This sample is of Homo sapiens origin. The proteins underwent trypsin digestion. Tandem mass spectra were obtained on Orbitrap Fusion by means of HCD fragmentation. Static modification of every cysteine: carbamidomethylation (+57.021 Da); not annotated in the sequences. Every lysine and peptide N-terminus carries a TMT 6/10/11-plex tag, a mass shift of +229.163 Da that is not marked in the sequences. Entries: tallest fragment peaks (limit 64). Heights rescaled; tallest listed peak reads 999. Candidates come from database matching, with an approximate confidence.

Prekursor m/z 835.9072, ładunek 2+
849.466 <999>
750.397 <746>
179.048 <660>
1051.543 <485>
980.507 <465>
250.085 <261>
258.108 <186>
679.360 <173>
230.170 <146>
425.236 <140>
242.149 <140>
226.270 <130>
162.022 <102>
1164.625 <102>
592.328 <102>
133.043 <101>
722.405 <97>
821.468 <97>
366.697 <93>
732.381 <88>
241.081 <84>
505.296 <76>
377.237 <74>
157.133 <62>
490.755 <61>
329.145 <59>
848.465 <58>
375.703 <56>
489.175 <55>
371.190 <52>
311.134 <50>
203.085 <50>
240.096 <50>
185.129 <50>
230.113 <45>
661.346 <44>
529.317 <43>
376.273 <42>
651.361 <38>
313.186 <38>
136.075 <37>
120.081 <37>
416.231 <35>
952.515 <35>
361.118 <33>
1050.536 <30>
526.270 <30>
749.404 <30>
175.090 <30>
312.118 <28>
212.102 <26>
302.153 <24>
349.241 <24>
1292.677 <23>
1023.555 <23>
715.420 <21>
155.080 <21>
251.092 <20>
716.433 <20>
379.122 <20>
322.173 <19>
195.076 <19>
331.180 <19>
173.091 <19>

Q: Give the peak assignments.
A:
179.048,y1 +C
250.085,y2 +A
377.237,b1 +F
505.296,b2 +Q
592.328,b3 +S
679.360,b4 +S
750.397,b5 +A
849.466,b6 +V
980.507,b7 +M
1051.543,b8 +A
1164.625,b9 +L
1292.677,b10 +Q
361.118,y3-H2O
489.175,y4-H2O
661.346,b4-H2O
732.381,b5-H2O
349.241,a1
651.361,a4
722.405,a5
821.468,a6
952.515,a7
157.133,internal AL-CO
175.090,internal MA-CO
185.129,internal AL
203.085,internal MA
230.113,internal QE-CO
240.096,internal QE-H2O
242.149,internal LQ
258.108,internal QE
302.153,internal AVM
311.134,internal QEA-H2O
313.186,internal ALQ
329.145,internal QEA
371.190,internal LQE
120.081,imm. F
133.043,imm. C(cam)
230.170,tag ion

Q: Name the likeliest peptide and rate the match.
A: {"FQSSAVMALQEAC": "high, 99%"}